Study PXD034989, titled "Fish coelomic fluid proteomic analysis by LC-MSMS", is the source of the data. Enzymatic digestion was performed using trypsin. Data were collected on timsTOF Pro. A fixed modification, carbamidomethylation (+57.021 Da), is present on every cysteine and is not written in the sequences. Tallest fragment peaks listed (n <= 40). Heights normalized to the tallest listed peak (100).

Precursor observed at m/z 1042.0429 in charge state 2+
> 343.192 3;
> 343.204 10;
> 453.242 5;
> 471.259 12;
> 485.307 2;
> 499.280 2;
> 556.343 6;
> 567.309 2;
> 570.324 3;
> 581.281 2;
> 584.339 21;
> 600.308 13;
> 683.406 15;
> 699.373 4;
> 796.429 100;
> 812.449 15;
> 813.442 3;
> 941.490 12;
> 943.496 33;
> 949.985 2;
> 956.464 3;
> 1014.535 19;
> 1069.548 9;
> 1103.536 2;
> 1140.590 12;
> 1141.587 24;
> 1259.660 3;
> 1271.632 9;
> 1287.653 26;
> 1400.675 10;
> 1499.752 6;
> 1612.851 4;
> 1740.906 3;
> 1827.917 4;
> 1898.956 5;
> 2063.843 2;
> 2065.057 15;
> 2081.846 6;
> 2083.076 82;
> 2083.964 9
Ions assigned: [(343.204, "y_3+ +PAR"), (600.308, "y_5+ +EQ"), (699.373, "y_6+ +V"), (796.429, "y_7+ +P"), (943.496, "y_8+ +F"), (1014.535, "y_9+ +A"), (1271.632, "y_11+ +EQ"), (1400.675, "y_12+ +E"), (1499.752, "y_13+ +V"), (1827.917, "y_16+ +SQI"), (1898.956, "y_17+ +A"), (949.985, "y_17++"), (343.192, "b_4+"), (471.259, "b_5+ +Q"), (584.339, "b_6+ +I"), (683.406, "b_7+ +V"), (812.449, "b_8+ +E"), (941.490, "b_9+ +E"), (1069.548, "b_10+ +Q"), (1140.590, "b_11+ +A"), (1287.653, "b_12+ +F"), (453.242, "b_5-H2O+"), (567.309, "b_6-NH3+"), (556.343, "a_6+"), (1259.660, "a_12+"), (2083.076, "prec+")]
Rank 1: AIASQIVEEQAFPVEQPAR
Confidence: almost certain, 99%
Mods: none | Error: -1.6 ppm | Share of listed intensity explained: 85% | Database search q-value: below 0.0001 | Order not shown by the fragments: A1-I2, E15-Q16, P17-R19